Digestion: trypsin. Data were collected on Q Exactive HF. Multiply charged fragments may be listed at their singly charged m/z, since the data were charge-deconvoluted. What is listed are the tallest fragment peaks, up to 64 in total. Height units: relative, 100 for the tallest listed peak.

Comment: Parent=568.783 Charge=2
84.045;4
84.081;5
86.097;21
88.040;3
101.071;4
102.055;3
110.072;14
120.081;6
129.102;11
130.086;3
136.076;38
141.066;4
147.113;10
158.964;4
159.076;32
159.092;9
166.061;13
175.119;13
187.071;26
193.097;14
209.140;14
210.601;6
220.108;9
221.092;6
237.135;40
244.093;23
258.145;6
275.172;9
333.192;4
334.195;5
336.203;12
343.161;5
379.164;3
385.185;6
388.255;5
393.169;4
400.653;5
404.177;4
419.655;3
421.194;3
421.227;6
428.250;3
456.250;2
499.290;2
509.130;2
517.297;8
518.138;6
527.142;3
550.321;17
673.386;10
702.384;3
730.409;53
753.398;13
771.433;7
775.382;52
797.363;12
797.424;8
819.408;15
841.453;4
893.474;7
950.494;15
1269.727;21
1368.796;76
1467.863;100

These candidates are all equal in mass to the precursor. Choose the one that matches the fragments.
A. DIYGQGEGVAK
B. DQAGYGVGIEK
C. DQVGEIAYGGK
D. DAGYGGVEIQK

D, peptide DAGYGGVEIQK. Count the b and y ions that match: 1 for A, 3 for B, 4 for C and 10 for D.

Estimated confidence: 99%
Fragment annotation: y1 at 147.113, y2 at 275.172, y3 at 388.255, y4 at 517.297, y6 at 673.386, y7 at 730.409, y8 at 893.474, y9 at 950.494, b2 at 187.071, b3 at 244.093, y1-H2O at 129.102, y1-NH3 at 130.086, y2-NH3 at 258.145, y4-H2O at 499.290, a1 at 88.040, a2 at 159.076, int GGVE at 343.161, imm. E-H2O at 84.045, imm. K-NH3 at 84.081, imm. L/I at 86.097, imm. Q at 101.071, imm. E at 102.055, imm. Y at 136.076